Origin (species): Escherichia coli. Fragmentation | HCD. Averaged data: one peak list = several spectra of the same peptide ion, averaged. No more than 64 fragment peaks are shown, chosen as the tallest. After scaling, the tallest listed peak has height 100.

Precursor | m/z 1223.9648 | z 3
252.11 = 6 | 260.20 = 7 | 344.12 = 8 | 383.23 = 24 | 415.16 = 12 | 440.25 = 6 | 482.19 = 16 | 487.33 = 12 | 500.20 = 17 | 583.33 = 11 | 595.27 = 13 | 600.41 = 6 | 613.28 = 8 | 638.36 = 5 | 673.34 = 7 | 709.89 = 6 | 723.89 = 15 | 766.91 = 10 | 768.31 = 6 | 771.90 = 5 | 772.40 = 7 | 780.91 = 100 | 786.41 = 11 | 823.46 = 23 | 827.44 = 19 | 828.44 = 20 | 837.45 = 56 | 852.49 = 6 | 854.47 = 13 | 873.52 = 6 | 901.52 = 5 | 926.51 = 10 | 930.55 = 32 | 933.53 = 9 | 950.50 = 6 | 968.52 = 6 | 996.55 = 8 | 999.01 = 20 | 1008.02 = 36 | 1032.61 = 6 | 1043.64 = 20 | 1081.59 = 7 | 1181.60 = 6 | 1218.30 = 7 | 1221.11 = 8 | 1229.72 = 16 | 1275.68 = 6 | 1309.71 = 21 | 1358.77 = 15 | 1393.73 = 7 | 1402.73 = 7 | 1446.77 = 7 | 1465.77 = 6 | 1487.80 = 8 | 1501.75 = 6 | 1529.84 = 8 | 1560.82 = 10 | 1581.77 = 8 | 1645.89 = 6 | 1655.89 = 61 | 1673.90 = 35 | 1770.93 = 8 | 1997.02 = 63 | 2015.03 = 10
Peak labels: 252.11 HN internal | 260.20 y2 | 482.19 b5-H2O | 487.33 y4 | 500.20 b5 | 595.27 b6-H2O | 600.41 y5 | 723.89 b13++ | 771.90 b14-H2O++ | 772.40 b14-NH3++ | 780.91 b14++ | 828.44 y14++ | 837.45 b15++ | 854.47 b8 | 873.52 y7 | 930.55 y8 | 950.50 b17++ | 968.52 b9 | 999.01 y17++ | 1008.02 b18++ | 1043.64 y9 | 1081.59 b10 | 1218.30 precursor-NH3+++ | 1221.11 b22++ | 1229.72 y10 | 1309.71 b12 | 1358.77 y11 | 1446.77 b13 | 1487.80 y12 | 1560.82 b14 | 1645.89 a15 | 1655.89 y14 | 1673.90 b15 | 1997.02 y17 | 2015.03 b18
Ranking:
1. Q[Gln->pyro-Glu]TGETLKINILDHNIPEDPAEEWLGSWINLLK (confident, 99%)
Matched intensity: 72% | Bonds covered: 19 of 31